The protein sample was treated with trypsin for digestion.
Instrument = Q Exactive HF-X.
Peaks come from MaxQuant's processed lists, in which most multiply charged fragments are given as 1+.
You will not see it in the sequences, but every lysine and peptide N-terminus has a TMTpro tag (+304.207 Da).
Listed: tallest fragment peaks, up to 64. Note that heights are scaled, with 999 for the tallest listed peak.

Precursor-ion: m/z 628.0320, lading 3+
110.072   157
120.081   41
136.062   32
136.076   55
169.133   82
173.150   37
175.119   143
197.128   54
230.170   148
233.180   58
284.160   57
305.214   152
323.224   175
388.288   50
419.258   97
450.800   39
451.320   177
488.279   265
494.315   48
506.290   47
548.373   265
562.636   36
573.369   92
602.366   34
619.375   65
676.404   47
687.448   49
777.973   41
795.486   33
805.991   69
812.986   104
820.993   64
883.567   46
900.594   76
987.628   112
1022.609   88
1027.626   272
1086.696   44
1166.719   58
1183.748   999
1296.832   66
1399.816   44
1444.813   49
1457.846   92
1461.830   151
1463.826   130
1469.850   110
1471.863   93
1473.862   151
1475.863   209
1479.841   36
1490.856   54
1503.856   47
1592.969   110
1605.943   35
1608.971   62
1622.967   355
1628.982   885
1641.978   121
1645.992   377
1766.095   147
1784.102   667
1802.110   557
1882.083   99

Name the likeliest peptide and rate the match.
NS(ph)IPVSPVRPK [high]

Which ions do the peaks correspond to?
1183.748 y8, 488.279 b2-H3PO4, 548.373 y2, 451.320 y1, 305.214 tag ion, 1463.826 y10, 987.628 y6, 1882.083 precursor, 419.258 b1, 900.594 y5, 1296.832 y9, 1166.719 y8-NH3, 284.160 int. PVS, 687.448 y3-NH3, 494.315 y6^2, 883.567 y5-NH3, 1086.696 y7, 450.800 y5^2

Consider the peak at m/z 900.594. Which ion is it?
The peak at m/z 900.594 is y5: the last 5 residues (PVRPK), charge 1+.